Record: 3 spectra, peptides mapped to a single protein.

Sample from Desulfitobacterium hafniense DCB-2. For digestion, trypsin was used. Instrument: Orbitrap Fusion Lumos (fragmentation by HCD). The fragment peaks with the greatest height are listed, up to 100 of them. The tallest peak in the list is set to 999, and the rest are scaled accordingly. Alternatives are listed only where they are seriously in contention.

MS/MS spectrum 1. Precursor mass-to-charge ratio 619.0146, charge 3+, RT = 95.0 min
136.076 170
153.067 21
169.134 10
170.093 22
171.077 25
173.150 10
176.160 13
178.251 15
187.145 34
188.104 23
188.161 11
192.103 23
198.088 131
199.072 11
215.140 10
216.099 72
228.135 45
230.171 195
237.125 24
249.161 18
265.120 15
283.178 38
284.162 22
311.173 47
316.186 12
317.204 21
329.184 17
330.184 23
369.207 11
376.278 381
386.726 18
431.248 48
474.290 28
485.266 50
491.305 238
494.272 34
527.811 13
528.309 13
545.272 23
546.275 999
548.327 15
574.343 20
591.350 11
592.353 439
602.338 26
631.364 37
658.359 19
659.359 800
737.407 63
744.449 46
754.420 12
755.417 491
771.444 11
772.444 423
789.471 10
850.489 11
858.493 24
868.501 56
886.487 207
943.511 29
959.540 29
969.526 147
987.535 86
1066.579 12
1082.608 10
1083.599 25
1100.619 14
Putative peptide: (tmt)-SNDIINTLYTDK(tmt)
Reliability: 0.99
Matched peaks:
136.076 → immonium Y
187.145 → internal TL-CO
188.104 → internal NT-CO
198.088 → internal NT-H2O
215.140 → internal TL
216.099 → internal NT
228.135 → internal IN
230.171 → intact tag
237.125 → internal YT-CO
265.120 → internal YT
311.173 → internal INT-H2O
317.204 → b1
329.184 → internal INT
369.207 → y4-H2O++
376.278 → y1
431.248 → b2
491.305 → y2
546.275 → b3
574.343 → y3-H2O
592.353 → y3
631.364 → a4
659.359 → b4
737.407 → y4-H2O
744.449 → a5
755.417 → y4
772.444 → b5
850.489 → y5-H2O
858.493 → a6
868.501 → y5
886.487 → b6
959.540 → a7
969.526 → b7-H2O
987.535 → b7
1082.608 → b8-H2O
1083.599 → y7
1100.619 → b8

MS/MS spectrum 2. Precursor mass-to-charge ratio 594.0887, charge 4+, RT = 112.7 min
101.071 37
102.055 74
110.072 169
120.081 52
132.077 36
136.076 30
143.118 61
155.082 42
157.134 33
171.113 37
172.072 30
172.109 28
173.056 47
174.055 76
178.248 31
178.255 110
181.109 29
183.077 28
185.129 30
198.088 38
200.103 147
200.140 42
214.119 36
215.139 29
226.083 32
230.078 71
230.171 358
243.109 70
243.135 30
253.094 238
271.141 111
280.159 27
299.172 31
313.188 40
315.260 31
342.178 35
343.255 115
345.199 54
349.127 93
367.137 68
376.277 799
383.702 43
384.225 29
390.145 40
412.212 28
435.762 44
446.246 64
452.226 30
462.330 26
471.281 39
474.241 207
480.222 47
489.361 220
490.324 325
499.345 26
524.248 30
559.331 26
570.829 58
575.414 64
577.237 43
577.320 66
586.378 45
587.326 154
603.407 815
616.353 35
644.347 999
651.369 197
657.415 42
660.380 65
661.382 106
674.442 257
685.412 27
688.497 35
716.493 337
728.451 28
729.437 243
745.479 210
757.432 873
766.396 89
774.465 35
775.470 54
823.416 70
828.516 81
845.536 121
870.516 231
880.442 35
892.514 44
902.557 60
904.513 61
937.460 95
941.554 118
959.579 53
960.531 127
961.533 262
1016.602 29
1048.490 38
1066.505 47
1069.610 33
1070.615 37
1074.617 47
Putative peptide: (tmt)-DEIGILAQAVNQM(ox)AANLK(tmt)
Reliability: 0.99
Matched peaks:
101.071 → immonium Q
102.055 → immonium E
143.118 → internal IG-CO
157.134 → internal LA-CO
171.113 → internal IG
172.109 → internal AQ-CO
185.129 → internal LA
200.103 → internal AQ
214.119 → internal VN
215.139 → internal EI-CO
230.171 → intact tag
243.109 → internal NQ
243.135 → internal EI
271.141 → internal AQA
299.172 → internal QAV
313.188 → internal LAQ
342.178 → internal VNQ
345.199 → b1
376.277 → y1
384.225 → internal LAQA
390.145 → internal NQM(ox)
446.246 → a2
474.241 → b2
489.361 → y2
559.331 → a3
586.378 → y3-NH3
587.326 → b3
603.407 → y3
616.353 → a4
644.347 → b4
657.415 → y4-NH3
674.442 → y4
728.451 → y5-NH3
729.437 → a5
745.479 → y5
757.432 → b5
828.516 → y6-CH4SO
870.516 → b6
892.514 → y6
941.554 → b7
1069.610 → b8
1070.615 → y8-CH4SO

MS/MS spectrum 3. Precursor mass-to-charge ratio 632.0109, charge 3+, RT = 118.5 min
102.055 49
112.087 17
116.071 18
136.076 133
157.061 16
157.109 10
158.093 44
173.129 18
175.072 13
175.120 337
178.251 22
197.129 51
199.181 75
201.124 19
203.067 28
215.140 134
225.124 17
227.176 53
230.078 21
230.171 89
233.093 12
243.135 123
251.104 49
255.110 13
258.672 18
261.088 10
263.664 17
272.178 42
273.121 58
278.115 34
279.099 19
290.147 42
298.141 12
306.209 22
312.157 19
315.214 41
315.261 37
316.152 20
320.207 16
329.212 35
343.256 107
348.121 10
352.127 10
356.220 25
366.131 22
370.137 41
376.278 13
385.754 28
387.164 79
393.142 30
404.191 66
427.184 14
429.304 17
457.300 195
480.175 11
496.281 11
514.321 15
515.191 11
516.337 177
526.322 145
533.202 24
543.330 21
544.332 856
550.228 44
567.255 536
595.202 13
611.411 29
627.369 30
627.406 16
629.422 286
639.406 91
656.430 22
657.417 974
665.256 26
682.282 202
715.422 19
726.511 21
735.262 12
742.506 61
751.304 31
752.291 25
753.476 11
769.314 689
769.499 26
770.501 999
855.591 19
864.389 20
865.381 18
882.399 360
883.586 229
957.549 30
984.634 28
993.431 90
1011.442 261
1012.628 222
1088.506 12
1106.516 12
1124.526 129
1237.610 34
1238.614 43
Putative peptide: (tmt)-LNSILLEISDYNDR
Reliability: 0.99
Matched peaks:
102.055 → immonium E
112.087 → immonium R-NH3
136.076 → immonium Y
157.109 → y1-H2O
158.093 → y1-NH3
173.129 → internal SI-CO
175.072 → internal SD-CO
175.120 → y1
199.181 → internal IL-CO
201.124 → internal SI
203.067 → internal SD
215.140 → internal LE-CO
225.124 → internal LE-H2O
227.176 → internal IL
230.078 → internal ND
230.171 → intact tag
243.135 → internal LE
251.104 → internal DY-CO
273.121 → y2-NH3
278.115 → internal YN
279.099 → internal DY
290.147 → y2
298.141 → internal ISD-H2O
315.261 → a1
316.152 → internal ISD
343.256 → b1
348.121 → internal SDY-H2O
356.220 → internal LLE
366.131 → internal SDY
387.164 → y3-NH3
393.142 → internal DYN
404.191 → y3
429.304 → a2
457.300 → b2
480.175 → internal SDYN
516.337 → a3
526.322 → b3-H2O
544.332 → b3
550.228 → y4-NH3
567.255 → y4
629.422 → a4
639.406 → b4-H2O
657.417 → b4
665.256 → y5-NH3
682.282 → y5
742.506 → a5
751.304 → y6-H2O
752.291 → y6-NH3
753.476 → b5-NH3
769.314 → y6
770.501 → b5
855.591 → a6
864.389 → y7-H2O
865.381 → y7-NH3
882.399 → y7
883.586 → b6
984.634 → a7
993.431 → y8-H2O
1011.442 → y8
1012.628 → b7
1106.516 → y9-H2O
1124.526 → y9
1237.610 → y10
1238.614 → y10 M+1

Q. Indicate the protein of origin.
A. Methyl-accepting chemotaxis sensory transducer (Dhaf_1610, B8FPD3).

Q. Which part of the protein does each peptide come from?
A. SNDIINTLYTDK (38-49), LNSILLEISDYNDR (161-174), DEIGILAQAVNQMAANLK (246-263).

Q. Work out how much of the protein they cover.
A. 8% (44 of 572 residues).